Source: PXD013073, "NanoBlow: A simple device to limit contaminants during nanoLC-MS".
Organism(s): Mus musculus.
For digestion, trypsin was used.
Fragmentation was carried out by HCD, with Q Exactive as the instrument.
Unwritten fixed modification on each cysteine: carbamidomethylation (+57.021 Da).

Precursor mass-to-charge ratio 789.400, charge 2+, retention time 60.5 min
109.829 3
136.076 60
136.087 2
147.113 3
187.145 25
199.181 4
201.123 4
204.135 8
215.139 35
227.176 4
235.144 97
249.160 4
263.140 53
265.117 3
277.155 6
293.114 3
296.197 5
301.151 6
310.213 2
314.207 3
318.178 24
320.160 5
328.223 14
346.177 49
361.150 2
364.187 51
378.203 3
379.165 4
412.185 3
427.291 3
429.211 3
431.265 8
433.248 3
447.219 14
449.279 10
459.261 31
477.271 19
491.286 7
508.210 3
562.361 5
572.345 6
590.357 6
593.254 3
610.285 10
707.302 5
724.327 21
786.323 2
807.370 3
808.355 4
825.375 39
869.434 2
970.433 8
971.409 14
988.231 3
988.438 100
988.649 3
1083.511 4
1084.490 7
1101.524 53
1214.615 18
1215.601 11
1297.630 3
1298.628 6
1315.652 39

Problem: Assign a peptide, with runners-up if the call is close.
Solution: YVTLIYTNYENGK
Probability correct: 0.99
Also possible: none in contention

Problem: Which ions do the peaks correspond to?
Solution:
m/z 136.076: Imm-Y
m/z 147.113: y1
m/z 187.145: internal-TL-CO
m/z 199.181: internal-LI-CO
m/z 201.123: internal-VT
m/z 204.135: y2
m/z 215.139: internal-TL
m/z 227.176: internal-LI
m/z 235.144: a2
m/z 249.160: internal-IY-CO
m/z 263.140: b2
m/z 265.117: internal-YT
m/z 277.155: internal-IY
m/z 293.114: internal-YE
m/z 296.197: internal-VTL-H2O
m/z 301.151: y3-NH3
m/z 310.213: internal-TLI-H2O
m/z 314.207: internal-VTL
m/z 318.178: y3
m/z 328.223: internal-TLI
m/z 346.177: b3-H2O
m/z 361.150: internal-YTN-H2O
m/z 364.187: b3
m/z 378.203: internal-IYT
m/z 379.165: internal-YTN
m/z 427.291: internal-VTLI
m/z 429.211: y4-H2O
m/z 447.219: y4
m/z 449.279: a4
m/z 459.261: b4-H2O
m/z 477.271: b4
m/z 491.286: internal-TLIY
m/z 562.361: a5
m/z 572.345: b5-H2O
m/z 590.357: b5
m/z 593.254: y5-NH3
m/z 610.285: y5
m/z 707.302: y6-NH3
m/z 724.327: y6
m/z 807.370: y7-H2O
m/z 808.355: y7-NH3
m/z 825.375: y7
m/z 970.433: y8-H2O
m/z 971.409: y8-NH3
m/z 988.438: y8
m/z 1083.511: y9-H2O
m/z 1084.490: y9-NH3
m/z 1101.524: y9
m/z 1214.615: y10
m/z 1298.628: y11-NH3
m/z 1315.652: y11